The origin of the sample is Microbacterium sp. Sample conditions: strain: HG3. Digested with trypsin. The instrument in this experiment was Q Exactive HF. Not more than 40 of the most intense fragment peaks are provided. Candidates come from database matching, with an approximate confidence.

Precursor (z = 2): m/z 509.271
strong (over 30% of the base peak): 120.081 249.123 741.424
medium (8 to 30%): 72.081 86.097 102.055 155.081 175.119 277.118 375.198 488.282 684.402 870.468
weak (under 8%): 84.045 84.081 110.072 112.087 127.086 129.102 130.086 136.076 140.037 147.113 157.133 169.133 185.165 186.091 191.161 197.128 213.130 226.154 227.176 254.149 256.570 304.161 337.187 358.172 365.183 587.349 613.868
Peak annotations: 175.119 = y1 +R, 304.161 = y2 +E, 375.198 = y3 +A, 488.282 = y4 +L, 587.349 = y5 +V, 684.402 = y6 +P, 741.424 = y7 +G, 870.468 = y8 +E, 277.118 = b2 +FE, 358.172 = y3-NH3, 249.123 = a2, 127.086 = internal-GP-CO, 155.081 = internal-GP, 169.133 = internal-PV-CO, 197.128 = internal-PV, 254.149 = internal-GPV, 72.081 = immonium V, 84.045 = immonium E-H2O, 86.097 = immonium L/I, 102.055 = immonium E, 112.087 = immonium R-NH3, 120.081 = immonium F
Top hit: FEGPVLAER
Match probability: 99%
Matched intensity: 88%; Cleavages seen: 8 of 8; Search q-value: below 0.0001; Observed mass: 1016.527 Da; Residues the ladder does not order: none